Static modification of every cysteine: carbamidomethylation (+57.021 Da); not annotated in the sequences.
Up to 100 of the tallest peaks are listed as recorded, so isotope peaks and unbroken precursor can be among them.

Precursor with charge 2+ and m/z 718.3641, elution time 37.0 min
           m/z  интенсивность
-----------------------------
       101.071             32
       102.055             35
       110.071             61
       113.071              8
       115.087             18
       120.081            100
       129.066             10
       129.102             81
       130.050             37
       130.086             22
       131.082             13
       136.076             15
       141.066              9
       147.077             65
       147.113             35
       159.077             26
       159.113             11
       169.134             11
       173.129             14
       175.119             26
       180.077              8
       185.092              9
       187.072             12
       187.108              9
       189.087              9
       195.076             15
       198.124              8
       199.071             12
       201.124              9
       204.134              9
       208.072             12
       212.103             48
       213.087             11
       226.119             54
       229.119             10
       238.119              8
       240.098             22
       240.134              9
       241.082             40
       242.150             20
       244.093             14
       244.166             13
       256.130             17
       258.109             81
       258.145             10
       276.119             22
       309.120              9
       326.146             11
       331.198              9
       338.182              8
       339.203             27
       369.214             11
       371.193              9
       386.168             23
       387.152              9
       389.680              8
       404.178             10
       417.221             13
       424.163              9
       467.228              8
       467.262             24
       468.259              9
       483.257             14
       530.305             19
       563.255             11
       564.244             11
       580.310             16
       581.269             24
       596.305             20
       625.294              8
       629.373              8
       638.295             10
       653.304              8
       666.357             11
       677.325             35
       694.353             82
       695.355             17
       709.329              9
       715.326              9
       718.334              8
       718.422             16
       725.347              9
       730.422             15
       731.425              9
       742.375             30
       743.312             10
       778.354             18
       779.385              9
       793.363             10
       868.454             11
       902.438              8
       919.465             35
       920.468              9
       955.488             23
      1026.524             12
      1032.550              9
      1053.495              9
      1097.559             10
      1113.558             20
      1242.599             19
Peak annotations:
147.08 y1 +Q
276.12 y2 +E
404.18 y3 +Q
742.38 y6 +PQL
212.10 b2 +NP
326.15 b3 +N
581.27 b6 +PSA
694.35 b7 +L
919.47 b9 +PQ
1032.55 b10 +L
129.07 y1-H2O
130.05 y1-NH3
258.11 y2-H2O
386.17 y3-H2O
387.15 y3-NH3
725.35 y6-NH3
195.08 b2-NH3
309.12 b3-NH3
563.26 b6-H2O
564.24 b6-NH3
677.33 b7-NH3
902.44 b9-NH3
666.36 a7
238.12 internal PSA-H2O
256.13 internal PSA
339.20 internal LPQ
369.21 internal PSAL
371.19 internal LQE
467.23 internal PNPSA
467.26 internal PQLQ
580.31 internal PNPSAL
596.31 internal PQLQE
101.07 Imm-Q
102.06 Imm-E
695.36 b7 isotope
920.47 b9 isotope
Best candidate: NPNPSALPQLQEQ (prob. 0.99)
Mods: none; Precursor mass error: +2.3 ppm; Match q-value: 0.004; Source protein: Alpha-2-antiplasmin (Serpinf2, Q61247); Position in protein: 435-447; Precursor neutral mass: 1434.714 Da; Cleavage: one end was not made by the enzyme; Order not shown by the fragments: N1-P2, P4-A6, P8-Q9

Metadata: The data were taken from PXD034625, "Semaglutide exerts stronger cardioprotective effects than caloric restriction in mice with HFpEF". The sample is from Mus musculus. Experimental condition: material: blood plasma. Digestion of the proteins employed trypsin. Acquired with HCD fragmentation.